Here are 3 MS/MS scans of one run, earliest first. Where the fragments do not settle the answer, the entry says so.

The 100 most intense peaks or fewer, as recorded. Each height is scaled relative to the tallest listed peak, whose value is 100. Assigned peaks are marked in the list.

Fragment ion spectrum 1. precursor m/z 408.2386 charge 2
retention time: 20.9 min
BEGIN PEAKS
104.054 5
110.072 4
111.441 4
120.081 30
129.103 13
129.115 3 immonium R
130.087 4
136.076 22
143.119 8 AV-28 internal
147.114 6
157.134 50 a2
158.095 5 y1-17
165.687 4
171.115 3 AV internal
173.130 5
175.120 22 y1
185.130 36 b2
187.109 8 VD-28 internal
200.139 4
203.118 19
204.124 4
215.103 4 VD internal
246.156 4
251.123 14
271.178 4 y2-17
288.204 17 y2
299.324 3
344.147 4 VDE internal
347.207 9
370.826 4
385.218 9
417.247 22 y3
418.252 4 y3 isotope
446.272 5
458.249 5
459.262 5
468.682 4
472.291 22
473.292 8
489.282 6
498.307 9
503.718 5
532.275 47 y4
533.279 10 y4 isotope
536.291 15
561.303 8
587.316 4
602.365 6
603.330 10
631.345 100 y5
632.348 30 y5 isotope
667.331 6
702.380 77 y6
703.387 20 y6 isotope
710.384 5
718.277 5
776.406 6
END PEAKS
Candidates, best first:
1. LAVDELR, 0.98
Share of listed intensity explained: 61%
Residues whose order the peaks leave open: none

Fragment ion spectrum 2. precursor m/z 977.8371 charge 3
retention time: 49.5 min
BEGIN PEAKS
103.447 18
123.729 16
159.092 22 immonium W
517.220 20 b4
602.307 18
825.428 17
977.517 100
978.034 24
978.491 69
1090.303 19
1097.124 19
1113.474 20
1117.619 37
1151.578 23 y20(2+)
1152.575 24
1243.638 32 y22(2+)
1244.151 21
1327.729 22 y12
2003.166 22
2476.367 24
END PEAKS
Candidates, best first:
1. WMQAIMQTWGKENPLGLNETLLAMR, 0.60

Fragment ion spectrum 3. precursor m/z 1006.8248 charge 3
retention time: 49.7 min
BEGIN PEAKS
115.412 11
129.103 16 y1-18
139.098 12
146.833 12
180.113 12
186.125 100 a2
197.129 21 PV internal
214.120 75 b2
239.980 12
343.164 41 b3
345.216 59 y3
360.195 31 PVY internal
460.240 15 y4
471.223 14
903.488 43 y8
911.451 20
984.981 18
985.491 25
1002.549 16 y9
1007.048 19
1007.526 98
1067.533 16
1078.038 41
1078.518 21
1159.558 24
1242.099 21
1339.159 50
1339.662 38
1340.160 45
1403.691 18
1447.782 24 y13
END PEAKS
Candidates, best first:
1. NVEPVYYWFNGAMSNMLVTDKVDPTK, 0.60

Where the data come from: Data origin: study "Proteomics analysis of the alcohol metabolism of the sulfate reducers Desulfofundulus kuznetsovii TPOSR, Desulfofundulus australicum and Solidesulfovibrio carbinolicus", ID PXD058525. Mid-exponential cells pelleted, sonicated, reduced (DTT), urea-denatured, acrylamide-alkylated, protein aggregation capture on magnetic beads, on-bead trypsin digestion, C8 cleanup; label-free nLC-MS/MS on Orbitrap Exploris 480. Sample details: material: cells; genotype: wild type; treatment: electron donor: methanol; dose: 20 mM; medium: sulfate basal medium with cobalt and vitamin B12; time: mid-exponential phase. The peptides come from proteins digested with trypsin. Precursors were fragmented using HCD; instrument: Orbitrap Exploris 480.